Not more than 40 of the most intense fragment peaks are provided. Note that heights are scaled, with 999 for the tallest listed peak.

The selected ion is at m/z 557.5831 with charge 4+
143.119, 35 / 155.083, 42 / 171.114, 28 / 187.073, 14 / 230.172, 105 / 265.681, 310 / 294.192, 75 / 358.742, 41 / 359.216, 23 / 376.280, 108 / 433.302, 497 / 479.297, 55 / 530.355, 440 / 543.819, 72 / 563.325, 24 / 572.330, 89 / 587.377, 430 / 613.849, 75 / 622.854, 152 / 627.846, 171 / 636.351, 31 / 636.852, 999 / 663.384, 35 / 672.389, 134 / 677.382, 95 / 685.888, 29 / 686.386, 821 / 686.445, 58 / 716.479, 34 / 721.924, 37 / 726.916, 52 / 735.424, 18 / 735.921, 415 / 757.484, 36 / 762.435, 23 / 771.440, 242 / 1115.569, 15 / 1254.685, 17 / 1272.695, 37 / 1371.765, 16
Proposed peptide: [TMT6plex]-EK[TMT6plex]P[Oxidation]QEGEVVAVGPGK[TMT6plex]
P(correct): 75%
Alternatives: other (confidence 25%)
Neutral mass: 2226.303 Da
Peak identities:
376.280 → y1
433.302 → y2
530.355 → y3
265.681 → y3^2
587.377 → y4
294.192 → y4^2
686.445 → y5
757.484 → y6
359.216 → b1
716.479 → b2
358.742 → b2^2
479.297 → b4^2
543.819 → b5^2
572.330 → b6^2
1272.695 → b7
636.852 → b7^2
1371.765 → b8
686.386 → b8^2
735.921 → b9^2
771.440 → b10^2
563.325 → b6-H2O^2
1254.685 → b7-H2O
627.846 → b7-H2O^2
677.382 → b8-H2O^2
726.916 → b9-H2O^2
762.435 → b10-H2O^2
143.119 → internal VA-CO
155.083 → internal GP
171.114 → internal VA
187.073 → internal EG
230.172 → cleaved tag

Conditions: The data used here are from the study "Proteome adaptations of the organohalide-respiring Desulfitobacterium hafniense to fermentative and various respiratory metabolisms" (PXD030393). The origin of the sample is Desulfitobacterium hafniense DCB-2. Experimental condition: strain: DCB-2; material: cells; extract: OFF-Gel peptide fraction; fraction: 03. The proteins had been digested by trypsin. Measured on Orbitrap Fusion Lumos (HCD).